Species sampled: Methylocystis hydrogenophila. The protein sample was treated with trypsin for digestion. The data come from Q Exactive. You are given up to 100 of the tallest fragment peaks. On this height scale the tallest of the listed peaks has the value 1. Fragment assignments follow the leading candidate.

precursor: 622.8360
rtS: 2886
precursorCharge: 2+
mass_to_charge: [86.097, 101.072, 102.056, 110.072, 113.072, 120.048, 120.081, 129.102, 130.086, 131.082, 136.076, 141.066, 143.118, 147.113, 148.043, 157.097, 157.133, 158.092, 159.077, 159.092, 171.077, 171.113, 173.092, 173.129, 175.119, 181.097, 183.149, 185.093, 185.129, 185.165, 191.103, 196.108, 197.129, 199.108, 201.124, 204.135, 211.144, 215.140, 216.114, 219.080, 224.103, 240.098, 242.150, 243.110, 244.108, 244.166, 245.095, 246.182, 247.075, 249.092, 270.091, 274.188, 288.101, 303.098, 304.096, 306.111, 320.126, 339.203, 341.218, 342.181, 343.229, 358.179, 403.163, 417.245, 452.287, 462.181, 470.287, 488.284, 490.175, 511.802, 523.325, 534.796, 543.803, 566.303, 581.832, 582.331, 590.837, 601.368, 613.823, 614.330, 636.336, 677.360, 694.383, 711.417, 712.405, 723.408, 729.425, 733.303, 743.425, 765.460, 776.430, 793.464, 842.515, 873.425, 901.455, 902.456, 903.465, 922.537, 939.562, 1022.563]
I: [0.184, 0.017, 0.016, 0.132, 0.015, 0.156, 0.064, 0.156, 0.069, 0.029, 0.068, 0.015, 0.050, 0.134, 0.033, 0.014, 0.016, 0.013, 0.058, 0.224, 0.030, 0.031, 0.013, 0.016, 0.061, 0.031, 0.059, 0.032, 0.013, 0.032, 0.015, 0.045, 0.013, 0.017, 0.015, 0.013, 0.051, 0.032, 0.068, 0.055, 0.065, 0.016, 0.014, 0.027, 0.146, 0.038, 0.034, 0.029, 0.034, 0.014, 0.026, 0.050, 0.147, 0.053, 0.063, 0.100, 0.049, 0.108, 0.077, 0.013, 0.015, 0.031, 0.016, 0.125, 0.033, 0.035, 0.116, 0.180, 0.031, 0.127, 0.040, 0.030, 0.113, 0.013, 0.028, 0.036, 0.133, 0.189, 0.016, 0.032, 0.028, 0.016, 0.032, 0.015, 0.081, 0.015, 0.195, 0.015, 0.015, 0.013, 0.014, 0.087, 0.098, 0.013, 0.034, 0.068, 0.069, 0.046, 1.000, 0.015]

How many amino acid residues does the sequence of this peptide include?
It contains 12 residues.

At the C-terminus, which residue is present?
Lysine, i.e. K.

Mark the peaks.
y1	147.113
y2	246.182
y4	417.245
y5	488.284
y6	601.368
y7	729.425
y8	842.515
y9	939.562
y9^2	470.287
y10^2	543.803
b2	159.077
b3	306.111
b4	403.163
y1-H2O	129.102
y1-NH3	130.086
y7-NH3	712.405
y9-NH3	922.537
y10-CH4SO^2	511.802
b2-H2O	141.066
b3-H2O	288.101
a2	131.082
prec-CH4SO^2	590.837
prec-NH3^2	614.330
int. IA-CO	157.133
int. PL-CO	183.149
int. IA	185.129
int. PL	211.144
int. LQ	242.150
int. AGN	243.110
int. M[Oxidation]P	245.095
int. TM[Oxidation]	249.092
int. PLQ	339.203
int. M[Oxidation]PL	358.179
int. PLQI	452.287
int. PLQIA	523.325
L/I immonium	86.097
Q immonium	101.072

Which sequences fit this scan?
GTM[Oxidation]PLQIAGNVK
Match confidence: secure, 99%